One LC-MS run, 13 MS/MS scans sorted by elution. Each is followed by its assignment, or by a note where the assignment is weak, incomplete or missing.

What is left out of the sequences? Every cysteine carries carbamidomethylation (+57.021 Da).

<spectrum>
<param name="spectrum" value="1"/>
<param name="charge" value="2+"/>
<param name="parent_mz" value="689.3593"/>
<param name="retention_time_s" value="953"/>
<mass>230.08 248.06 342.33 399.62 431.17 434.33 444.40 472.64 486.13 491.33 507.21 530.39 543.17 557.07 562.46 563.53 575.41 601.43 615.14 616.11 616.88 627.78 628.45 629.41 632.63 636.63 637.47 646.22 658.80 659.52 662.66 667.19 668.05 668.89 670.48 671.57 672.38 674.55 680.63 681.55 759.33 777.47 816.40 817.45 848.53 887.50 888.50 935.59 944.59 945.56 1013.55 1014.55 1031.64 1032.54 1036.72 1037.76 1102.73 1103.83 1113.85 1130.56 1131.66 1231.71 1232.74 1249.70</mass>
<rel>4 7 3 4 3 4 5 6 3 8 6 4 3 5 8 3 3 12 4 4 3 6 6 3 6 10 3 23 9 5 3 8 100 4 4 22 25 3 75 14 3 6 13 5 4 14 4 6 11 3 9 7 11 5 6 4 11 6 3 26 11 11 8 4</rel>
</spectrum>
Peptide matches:
* (+43.01)-AARTSASQAGSVTK | fairly confident, 85%
* something unlisted | doubtful, 15%
Elemental formula: C54H96N20O22; Taxon: Bacillus subtilis; Stretches of unproven order: A2-R3, S7-Q8
Peak assignments: 680.63 -> precursor-H2O^2, 1130.56 -> b12, 672.38 -> y7-H2O, 671.57 -> b7-NH3, 887.50 -> b9, 816.40 -> b8, 601.43 -> b6, 944.59 -> b10, 1231.71 -> b13, 1131.66 -> b12+i, 1102.73 -> a12, 1031.64 -> b11, 1013.55 -> b11-H2O, 562.46 -> y6, 1232.74 -> b13+i, 491.33 -> y5, 248.06 -> y2, 1036.72 -> y11, 632.63 -> y13^2, 777.47 -> y8, 935.59 -> y10, 817.45 -> b8+i, 1032.54 -> b11+i, 434.33 -> y4, 1037.76 -> y11+i, 530.39 -> b5, 888.50 -> b9+i, 848.53 -> y9, 670.48 -> b7-H2O, 563.53 -> y6+i, 342.33 -> b3, 945.56 -> b10+i

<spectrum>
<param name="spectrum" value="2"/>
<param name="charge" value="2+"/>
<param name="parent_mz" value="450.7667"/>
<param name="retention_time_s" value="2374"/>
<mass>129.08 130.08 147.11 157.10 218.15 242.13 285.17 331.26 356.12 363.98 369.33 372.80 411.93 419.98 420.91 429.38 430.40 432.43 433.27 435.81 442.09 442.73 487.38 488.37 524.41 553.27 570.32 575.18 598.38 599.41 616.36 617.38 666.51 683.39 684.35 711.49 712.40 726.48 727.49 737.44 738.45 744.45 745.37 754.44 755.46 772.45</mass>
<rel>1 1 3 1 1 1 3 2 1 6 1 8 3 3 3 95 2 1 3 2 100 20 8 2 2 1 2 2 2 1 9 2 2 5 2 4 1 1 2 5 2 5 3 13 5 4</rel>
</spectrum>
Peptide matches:
* (+43.01)-LQERLAK | fairly confident, 90%
Elemental formula: C38H69N13O12; Taxon: Bacillus subtilis; Stretches of unproven order: none
Peak assignments: 442.09 -> precursor-H2O^2, 442.73 -> precursor-NH3^2, 754.44 -> b6, 616.36 -> y5, 487.38 -> y4, 372.80 -> y6^2, 683.39 -> b5, 737.44 -> b6-NH3, 755.46 -> b6+i, 744.45 -> y6, 147.11 -> y1, 745.37 -> y6+i, 285.17 -> b2, 570.32 -> b4, 617.38 -> y5+i, 684.35 -> b5+i, 331.26 -> y3, 488.37 -> y4+i, 738.45 -> b6-NH3+i

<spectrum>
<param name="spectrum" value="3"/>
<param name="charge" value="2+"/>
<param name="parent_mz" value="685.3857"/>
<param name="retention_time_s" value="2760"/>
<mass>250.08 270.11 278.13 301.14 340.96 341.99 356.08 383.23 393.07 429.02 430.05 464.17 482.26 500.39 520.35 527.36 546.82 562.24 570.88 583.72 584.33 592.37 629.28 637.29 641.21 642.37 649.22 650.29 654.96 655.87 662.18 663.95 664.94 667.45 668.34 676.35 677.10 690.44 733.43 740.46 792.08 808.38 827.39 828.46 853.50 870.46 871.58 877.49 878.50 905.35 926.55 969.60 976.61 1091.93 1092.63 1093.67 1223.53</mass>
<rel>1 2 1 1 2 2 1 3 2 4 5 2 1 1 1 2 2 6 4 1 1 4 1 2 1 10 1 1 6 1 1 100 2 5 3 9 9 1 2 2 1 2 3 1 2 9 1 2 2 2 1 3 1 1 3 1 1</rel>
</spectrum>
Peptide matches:
* SVTLVHK(+43.01)GNIMK | fairly confident, 90%
Elemental formula: C59H104N18O17S; Taxon: Bacillus subtilis; Stretches of unproven order: S1-V2, T3-L4, G8-I10, M11-K12
Peak assignments: 676.35 -> precursor-H2O^2, 870.46 -> y7, 562.24 -> y5, 592.37 -> y10^2, 969.60 -> y8, 1092.63 -> b10, 383.23 -> b4-H2O, 637.29 -> b6, 808.38 -> b7, 546.82 -> b10^2, 871.58 -> y7+i, 1093.67 -> b10+i

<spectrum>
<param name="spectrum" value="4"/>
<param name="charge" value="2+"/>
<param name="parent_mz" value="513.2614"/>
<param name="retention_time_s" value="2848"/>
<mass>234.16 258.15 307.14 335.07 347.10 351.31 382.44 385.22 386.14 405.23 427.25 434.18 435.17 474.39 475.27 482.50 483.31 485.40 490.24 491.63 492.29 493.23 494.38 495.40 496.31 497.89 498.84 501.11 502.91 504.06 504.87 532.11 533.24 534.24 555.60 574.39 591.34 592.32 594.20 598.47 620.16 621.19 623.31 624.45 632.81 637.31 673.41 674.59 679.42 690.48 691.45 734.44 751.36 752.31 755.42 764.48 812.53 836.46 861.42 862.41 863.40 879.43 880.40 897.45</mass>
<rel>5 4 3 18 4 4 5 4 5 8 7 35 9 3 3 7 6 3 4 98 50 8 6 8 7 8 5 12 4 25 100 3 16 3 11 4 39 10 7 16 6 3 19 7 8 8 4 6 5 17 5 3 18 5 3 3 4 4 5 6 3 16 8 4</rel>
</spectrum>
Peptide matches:
* (+43.01)-FRFEQQK | leaning, 75%
* something unlisted | doubtful, 25%
Peak assignments: 504.06 -> precursor-H2O^2, 623.31 -> b4, 751.36 -> b5, 879.43 -> b6, 880.40 -> b6+i, 624.45 -> b4+i, 862.41 -> b6-NH3, 752.31 -> b5+i, 679.42 -> y5, 861.42 -> b6-H2O, 385.22 -> y3-H2O, 347.10 -> b2, 863.40 -> b6-NH3+i

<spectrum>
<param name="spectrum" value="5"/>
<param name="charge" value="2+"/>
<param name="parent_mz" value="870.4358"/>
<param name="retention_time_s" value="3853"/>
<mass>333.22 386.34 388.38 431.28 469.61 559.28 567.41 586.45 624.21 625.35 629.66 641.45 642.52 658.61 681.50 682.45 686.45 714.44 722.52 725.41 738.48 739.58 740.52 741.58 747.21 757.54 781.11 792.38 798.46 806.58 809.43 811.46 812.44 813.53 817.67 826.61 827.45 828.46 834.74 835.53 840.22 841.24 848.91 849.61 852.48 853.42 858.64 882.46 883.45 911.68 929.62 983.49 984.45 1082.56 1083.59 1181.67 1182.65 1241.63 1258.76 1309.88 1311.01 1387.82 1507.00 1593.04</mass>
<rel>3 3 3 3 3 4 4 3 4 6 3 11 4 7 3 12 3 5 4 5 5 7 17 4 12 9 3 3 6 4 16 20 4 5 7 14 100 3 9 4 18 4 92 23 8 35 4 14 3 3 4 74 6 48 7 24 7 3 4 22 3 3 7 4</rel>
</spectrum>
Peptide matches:
* MAGK(+43.01)QVVTAEDYAVSK | leaning, 80%
* (+43.01)-MAGKQVVTAEDYAVSK | doubtful, 5%
The peaks do not settle the modification site.
Taxon: Bacillus subtilis
Peak assignments under the best match: 983.49 -> y9, 1082.56 -> y10, 1181.67 -> y11, 1309.88 -> y12, 811.46 -> y7, 740.52 -> b7-NH3, 882.46 -> y8, 682.45 -> y6, 641.45 -> b6-NH3, 757.54 -> b7, 1507.00 -> b14, 658.61 -> b6, 1182.65 -> y11+i, 1083.59 -> y10+i, 739.58 -> b7-H2O, 984.45 -> y9+i, 741.58 -> b7-NH3+i, 812.44 -> y7+i, 559.28 -> b5, 642.52 -> b6-NH3+i, 567.41 -> y5, 929.62 -> b9, 858.64 -> b8, 333.22 -> y3, 431.28 -> b4, 911.68 -> b9-H2O, 386.34 -> y4-H2O, 1311.01 -> y12+i, 883.45 -> y8+i

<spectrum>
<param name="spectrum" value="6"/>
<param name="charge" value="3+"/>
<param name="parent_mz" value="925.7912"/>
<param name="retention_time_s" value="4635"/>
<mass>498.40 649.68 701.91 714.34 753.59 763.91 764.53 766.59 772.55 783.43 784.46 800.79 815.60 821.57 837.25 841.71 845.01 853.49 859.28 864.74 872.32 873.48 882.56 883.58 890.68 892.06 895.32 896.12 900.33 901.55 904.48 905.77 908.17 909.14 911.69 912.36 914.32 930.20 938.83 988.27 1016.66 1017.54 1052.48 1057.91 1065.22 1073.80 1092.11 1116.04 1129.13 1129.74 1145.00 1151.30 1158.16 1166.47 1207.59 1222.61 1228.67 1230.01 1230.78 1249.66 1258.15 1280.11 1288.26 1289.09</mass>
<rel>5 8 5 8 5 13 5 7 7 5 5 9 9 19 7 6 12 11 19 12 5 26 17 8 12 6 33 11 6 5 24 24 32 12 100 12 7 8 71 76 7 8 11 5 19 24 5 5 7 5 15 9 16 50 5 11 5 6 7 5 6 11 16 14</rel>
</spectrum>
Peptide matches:
* SLDEGQK(+43.01)VSFDVEQGARGAQAANVQK | doubtful, 35%
* something unlisted | leaning, 65%
Peak assignments: 988.27 -> y19^2, 938.83 -> y18^2, 1166.47 -> y22^2, 895.32 -> y17^2, 1073.80 -> y20^2 or b20^2, 821.57 -> y16^2, 882.56 -> b8-H2O, 1288.26 -> y24^2, 1145.00 -> b22^2, 763.91 -> y15^2, 883.58 -> b8-H2O+i, 714.34 -> y14^2, 1230.78 -> y23^2, 900.33 -> b8, 783.43 -> b7-H2O, 1249.66 -> b11

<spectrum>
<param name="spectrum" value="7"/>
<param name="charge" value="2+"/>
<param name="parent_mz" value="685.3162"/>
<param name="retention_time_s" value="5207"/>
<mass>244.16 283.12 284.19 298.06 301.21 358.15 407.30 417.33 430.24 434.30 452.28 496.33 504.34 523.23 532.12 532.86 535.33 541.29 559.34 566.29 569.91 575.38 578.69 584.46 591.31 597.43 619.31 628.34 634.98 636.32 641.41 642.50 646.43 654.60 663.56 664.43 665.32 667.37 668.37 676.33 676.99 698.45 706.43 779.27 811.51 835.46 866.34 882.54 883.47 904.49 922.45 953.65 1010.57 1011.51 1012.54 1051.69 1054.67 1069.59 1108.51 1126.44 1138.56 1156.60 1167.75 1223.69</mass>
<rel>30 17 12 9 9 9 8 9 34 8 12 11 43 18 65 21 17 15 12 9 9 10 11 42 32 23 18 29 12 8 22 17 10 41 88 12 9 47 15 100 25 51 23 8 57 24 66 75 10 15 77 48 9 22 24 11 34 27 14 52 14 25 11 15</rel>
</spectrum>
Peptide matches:
* (+43.01)-AVSFSEDSPYPK | fairly confident, 90%
Elemental formula: C61H88N14O22; Taxon: Bacillus subtilis; Stretches of unproven order: none
Peak assignments: 676.33 -> precursor-H2O^2, 922.45 -> y8, 866.34 -> b8, 1126.44 -> b10, 504.34 -> y4, 430.24 -> b4-H2O, 591.31 -> y5, 244.16 -> y2, 628.34 -> y11^2, 1069.59 -> y9, 1156.60 -> y10, 835.46 -> y7, 706.43 -> y6, 535.33 -> b5, 283.12 -> b3-H2O, 1223.69 -> b11, 1108.51 -> b10-H2O, 1138.56 -> y10-H2O, 578.69 -> y10^2, 301.21 -> b3, 636.32 -> a6, 779.27 -> b7, 407.30 -> y3

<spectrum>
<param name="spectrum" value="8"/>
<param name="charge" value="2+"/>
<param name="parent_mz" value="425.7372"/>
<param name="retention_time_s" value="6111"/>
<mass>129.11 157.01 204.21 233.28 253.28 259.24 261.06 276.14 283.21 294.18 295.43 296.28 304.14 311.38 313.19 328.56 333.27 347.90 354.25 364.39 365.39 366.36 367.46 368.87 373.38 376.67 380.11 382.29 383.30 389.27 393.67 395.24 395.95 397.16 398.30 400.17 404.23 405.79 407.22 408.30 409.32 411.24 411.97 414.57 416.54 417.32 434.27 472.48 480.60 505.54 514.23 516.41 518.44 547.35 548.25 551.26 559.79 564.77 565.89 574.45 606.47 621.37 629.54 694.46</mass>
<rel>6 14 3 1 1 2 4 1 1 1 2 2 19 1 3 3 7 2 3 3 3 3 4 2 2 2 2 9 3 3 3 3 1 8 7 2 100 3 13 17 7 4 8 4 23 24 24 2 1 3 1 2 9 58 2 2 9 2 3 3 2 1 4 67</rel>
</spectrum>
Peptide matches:
* (+43.01)-LFITEGK | fairly confident, 85%
* something unlisted | doubtful, 15%
Elemental formula: C39H63N9O12; Taxon: Bacillus subtilis; Stretches of unproven order: G6-K7
Peak assignments: 694.46 -> y6, 547.35 -> y5, 434.27 -> y4, 417.32 -> b3, 416.54 -> precursor-H2O^2, 304.14 -> b2, 157.01 -> b1, 518.44 -> b4, 333.27 -> y3, 204.21 -> y2, 389.27 -> a3, 548.25 -> y5+i

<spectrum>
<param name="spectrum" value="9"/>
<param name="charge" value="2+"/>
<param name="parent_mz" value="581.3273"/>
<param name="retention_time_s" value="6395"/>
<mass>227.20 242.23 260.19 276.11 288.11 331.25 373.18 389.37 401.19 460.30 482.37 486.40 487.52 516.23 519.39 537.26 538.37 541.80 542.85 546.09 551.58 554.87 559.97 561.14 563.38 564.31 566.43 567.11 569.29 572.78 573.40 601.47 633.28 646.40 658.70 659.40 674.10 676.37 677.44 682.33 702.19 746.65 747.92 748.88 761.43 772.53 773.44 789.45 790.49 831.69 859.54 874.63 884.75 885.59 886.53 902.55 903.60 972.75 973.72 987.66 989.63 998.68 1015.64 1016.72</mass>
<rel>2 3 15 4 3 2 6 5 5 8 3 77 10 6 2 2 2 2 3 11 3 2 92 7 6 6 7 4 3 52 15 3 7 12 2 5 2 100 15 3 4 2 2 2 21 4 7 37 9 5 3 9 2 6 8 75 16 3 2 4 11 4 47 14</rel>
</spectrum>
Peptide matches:
* (+43.01)-MRMVDIIIK | leaning, 65%
* something unlisted | doubtful, 35%
Peak assignments: 676.37 -> b5, 486.40 -> y4, 902.55 -> b7, 572.78 -> precursor-H2O^2, 1015.64 -> b8, 789.45 -> b6, 761.43 -> a6, 903.60 -> b7+i, 260.19 -> y2, 677.44 -> b5+i, 1016.72 -> b8+i, 487.52 -> y4+i, 790.49 -> b6+i, 885.59 -> b7-NH3, 831.69 -> y7, 659.40 -> b5-NH3, 998.68 -> b8-NH3, 242.23 -> y2-H2O, 601.47 -> y5, 331.25 -> b2

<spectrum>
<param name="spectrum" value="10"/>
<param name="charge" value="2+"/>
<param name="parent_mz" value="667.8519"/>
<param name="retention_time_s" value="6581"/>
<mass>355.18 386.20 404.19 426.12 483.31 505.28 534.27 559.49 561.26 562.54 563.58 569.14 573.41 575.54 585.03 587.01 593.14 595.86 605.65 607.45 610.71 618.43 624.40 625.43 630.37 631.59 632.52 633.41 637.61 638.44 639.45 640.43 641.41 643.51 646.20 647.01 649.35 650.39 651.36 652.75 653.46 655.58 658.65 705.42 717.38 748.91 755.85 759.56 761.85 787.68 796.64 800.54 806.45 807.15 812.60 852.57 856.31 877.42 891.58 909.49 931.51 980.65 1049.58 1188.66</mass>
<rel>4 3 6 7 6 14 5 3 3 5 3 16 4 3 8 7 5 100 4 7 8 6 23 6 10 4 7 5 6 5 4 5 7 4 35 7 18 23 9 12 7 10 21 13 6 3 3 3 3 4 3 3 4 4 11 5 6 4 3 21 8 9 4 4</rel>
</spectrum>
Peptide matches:
* (+43.01)-TPIAGFSLTQEK | fairly confident, 90%
Elemental formula: C59H95N15O20; Taxon: Bacillus subtilis; Stretches of unproven order: P2-I3, Q10-E11
Peak assignments: 595.86 -> y11^2, 658.65 -> precursor-H2O^2, 909.49 -> y8, 505.28 -> y4, 705.42 -> y6, 812.60 -> b8-H2O, 630.37 -> b6, 980.65 -> y9, 931.51 -> b9, 717.38 -> b7, 618.43 -> y5, 404.19 -> y3, 483.31 -> b5, 852.57 -> y7, 1188.66 -> b11, 355.18 -> b3, 386.20 -> y3-H2O

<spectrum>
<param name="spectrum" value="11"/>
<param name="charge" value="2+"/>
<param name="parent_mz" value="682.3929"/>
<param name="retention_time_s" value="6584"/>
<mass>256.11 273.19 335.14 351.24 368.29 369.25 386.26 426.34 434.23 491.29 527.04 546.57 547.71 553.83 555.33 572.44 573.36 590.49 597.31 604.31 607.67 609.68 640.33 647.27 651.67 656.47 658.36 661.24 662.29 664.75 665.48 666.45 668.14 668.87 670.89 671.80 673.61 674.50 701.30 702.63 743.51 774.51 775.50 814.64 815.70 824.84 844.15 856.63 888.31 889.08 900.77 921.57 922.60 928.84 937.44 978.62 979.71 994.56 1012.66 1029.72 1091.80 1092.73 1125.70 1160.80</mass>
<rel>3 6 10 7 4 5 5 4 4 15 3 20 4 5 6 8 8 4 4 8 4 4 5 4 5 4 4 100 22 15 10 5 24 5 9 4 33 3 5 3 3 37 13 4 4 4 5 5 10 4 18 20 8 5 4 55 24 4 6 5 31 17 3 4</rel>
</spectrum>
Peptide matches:
* (+43.01)-KTIGFIGLGVMGK | leaning, 80%
* K(+43.01)TIGFIGLGVMGK | doubtful, 10%
The peaks do not settle the modification site.
Taxon: Bacillus subtilis
Peak assignments under the best match: 661.24 -> y7, 978.62 -> y10, 774.51 -> y8, 673.61 -> precursor-H2O^2, 1091.80 -> y11, 979.71 -> y10+i, 662.29 -> y7+i, 546.57 -> y11^2, 921.57 -> y9, 1092.73 -> y11+i, 491.29 -> y5, 775.50 -> y8+i, 335.14 -> y3, 604.31 -> y6, 573.36 -> b5-NH3, 922.60 -> y9+i, 572.44 -> b5-H2O, 1012.66 -> b10-NH3, 273.19 -> b2, 369.25 -> b3-NH3, 856.63 -> b8-NH3, 1029.72 -> b10, 386.26 -> b3, 426.34 -> b4-NH3, 434.23 -> y4, 1160.80 -> b11, 368.29 -> b3-H2O, 590.49 -> b5, 256.11 -> b2-NH3, 743.51 -> b7-NH3

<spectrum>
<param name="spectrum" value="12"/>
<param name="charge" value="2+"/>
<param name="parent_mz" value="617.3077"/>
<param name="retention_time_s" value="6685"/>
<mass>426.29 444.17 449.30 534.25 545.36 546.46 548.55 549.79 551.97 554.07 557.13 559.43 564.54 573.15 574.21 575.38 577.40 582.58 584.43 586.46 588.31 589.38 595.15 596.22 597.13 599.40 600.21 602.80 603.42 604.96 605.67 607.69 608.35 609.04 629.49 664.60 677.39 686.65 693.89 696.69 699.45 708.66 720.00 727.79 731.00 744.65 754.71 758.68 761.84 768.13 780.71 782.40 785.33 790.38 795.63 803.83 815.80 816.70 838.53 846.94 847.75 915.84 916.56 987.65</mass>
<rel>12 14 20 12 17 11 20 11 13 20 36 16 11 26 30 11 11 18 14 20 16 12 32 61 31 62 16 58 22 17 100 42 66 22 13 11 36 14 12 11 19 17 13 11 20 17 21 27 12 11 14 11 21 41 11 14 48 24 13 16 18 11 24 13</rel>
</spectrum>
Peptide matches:
* (+43.01)-EGTLIEVMNGK | leaning, 75%
* something unlisted | doubtful, 25%
Peak assignments: 608.35 -> precursor-H2O^2, 790.38 -> y7, 677.39 -> y6, 557.13 -> b5, 916.56 -> b8, 785.33 -> b7, 449.30 -> y4, 444.17 -> b4, 426.29 -> b4-H2O

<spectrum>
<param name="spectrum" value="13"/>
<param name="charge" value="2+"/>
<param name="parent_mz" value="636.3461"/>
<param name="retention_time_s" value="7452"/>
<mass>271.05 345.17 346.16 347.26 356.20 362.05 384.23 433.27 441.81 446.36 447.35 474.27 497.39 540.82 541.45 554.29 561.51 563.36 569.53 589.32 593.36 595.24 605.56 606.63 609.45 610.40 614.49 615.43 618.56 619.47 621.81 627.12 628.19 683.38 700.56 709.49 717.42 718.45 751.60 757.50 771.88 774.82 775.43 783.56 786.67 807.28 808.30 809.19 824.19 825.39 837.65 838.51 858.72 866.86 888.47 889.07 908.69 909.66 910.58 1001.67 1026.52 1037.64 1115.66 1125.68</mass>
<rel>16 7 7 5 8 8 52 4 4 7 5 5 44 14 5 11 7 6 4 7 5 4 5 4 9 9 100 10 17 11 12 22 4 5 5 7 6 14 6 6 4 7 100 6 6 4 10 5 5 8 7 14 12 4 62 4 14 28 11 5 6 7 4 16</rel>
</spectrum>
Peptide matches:
* (+43.01)-LNIIGEDDIVK | fairly confident, 90%
Elemental formula: C55H94N14O20; Taxon: Bacillus subtilis; Stretches of unproven order: D8-I9
Peak assignments: 775.43 -> y7, 888.47 -> y8, 384.23 -> b3, 497.39 -> b4, 627.12 -> precursor-H2O^2, 271.05 -> b2, 1125.68 -> b10, 718.45 -> y6, 554.29 -> b5, 356.20 -> a3, 589.32 -> y5, 1026.52 -> b9, 757.50 -> y7-H2O, 1001.67 -> y9, 683.38 -> b6, 474.27 -> y4, 1115.66 -> y10

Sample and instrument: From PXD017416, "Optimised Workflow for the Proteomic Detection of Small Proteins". Sample organism: Bacillus subtilis subsp. subtilis str. 168. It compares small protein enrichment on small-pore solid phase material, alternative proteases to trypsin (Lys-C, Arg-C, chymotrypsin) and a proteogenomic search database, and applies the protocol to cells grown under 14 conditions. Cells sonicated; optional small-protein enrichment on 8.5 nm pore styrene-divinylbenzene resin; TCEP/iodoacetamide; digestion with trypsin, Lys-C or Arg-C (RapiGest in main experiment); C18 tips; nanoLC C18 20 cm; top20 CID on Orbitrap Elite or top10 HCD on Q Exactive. Sample details: strain: 168 trp+; material: cells; extract: Lys-C digest; method: LTQ Orbitrap Elite, CID. The sample was digested using trypsin. Spectra were acquired by CID fragmentation. Fragments were measured at unit resolution, so match them within 0.5 m/z.